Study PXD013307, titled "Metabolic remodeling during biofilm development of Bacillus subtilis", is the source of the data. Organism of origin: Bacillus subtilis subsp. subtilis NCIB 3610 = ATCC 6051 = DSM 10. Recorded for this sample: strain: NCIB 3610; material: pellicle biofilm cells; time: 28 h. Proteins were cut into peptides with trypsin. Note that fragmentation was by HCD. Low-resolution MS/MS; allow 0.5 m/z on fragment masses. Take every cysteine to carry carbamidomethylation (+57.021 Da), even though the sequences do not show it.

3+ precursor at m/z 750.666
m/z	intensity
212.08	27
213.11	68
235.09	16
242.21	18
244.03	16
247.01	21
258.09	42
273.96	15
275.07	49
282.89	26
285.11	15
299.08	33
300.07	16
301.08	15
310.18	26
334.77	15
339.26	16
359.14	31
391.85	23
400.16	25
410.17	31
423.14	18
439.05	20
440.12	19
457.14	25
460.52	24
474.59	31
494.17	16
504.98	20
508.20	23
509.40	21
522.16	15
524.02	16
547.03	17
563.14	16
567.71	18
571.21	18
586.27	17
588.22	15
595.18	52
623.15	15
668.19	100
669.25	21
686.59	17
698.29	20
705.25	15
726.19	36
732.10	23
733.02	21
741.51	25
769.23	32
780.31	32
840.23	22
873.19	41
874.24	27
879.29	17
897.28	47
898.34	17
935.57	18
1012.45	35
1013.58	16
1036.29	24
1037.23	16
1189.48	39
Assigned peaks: y2 +YK at 310.18; y3 +F at 457.14; y4 +N at 571.21; y5 +P at 668.19; y5 2+ at 334.77; y6 +T at 769.23; y9 +DGA at 1012.45; b5 at 726.19; b6 +F at 873.19; b7 +Y at 1036.29; b12 2+ at 741.51; y8-H2O at 879.29; a2 at 299.08; y7 or b14 2+ at 840.23; y8 or b15 2+ at 897.28; y5 iso1 at 669.25; b6 iso1 at 874.24; y9 iso1 at 1013.58; b7 iso1 at 1037.23
Match: YYDHFFYTTDGATPNFYK 0.99
PTMs: none | Monoisotopic mass: 2248.9742 Da | Matched intensity: 36% | Bond coverage: 9 of 17 | Precursor neutral mass: 2248.976 Da | Order not fixed by the main ion series: Y1-F5, D10-A12, Y17-K18